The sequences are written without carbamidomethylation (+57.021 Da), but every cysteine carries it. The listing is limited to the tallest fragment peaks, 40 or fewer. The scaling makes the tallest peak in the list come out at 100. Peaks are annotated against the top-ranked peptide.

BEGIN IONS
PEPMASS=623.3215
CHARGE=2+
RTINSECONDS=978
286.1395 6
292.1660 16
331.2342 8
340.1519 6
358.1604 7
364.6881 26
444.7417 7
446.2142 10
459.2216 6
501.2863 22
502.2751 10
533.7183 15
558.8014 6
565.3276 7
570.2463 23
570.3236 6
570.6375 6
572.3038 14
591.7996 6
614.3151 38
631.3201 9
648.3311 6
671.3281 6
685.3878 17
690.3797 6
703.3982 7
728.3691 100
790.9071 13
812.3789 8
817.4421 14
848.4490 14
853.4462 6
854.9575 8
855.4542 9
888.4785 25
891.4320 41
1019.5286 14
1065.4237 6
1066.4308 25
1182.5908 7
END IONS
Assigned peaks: 331.2342 y_3 +LAK | 703.3982 y_6 +EKD | 817.4421 y_7 +N | 888.4785 y_8 +A | 444.7417 y_8++ | 501.2863 y_9++ +I | 558.8014 y_10++ +D | 358.1604 b_3 +EDI | 685.3878 y_6-H2O | 340.1519 b_3-H2O | 614.3151 prec-H2O++
Leading candidate: EDIANEKDLAK (firm)
Modified residues: none | Molecular formula: C52H88N14O21 | Calculated monoisotopic mass: 1244.6248 Da | Precursor error: +2.9 ppm | Intensity explained: 27% | Bonds covered: 6 of 10 | Neutral mass: 1244.628 Da | Termini: one end was not made by the enzyme | Residues the ladder does not order: E6-D8, L9-K11

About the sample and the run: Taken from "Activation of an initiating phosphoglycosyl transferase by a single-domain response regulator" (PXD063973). Sampled organism(s): Myxococcus xanthus DK 1622. Experimental condition: strain: DK1622 background; material: cells. Proteins were digested with trypsin. Instrument used: Orbitrap Exploris 480. Fragmentation used: HCD.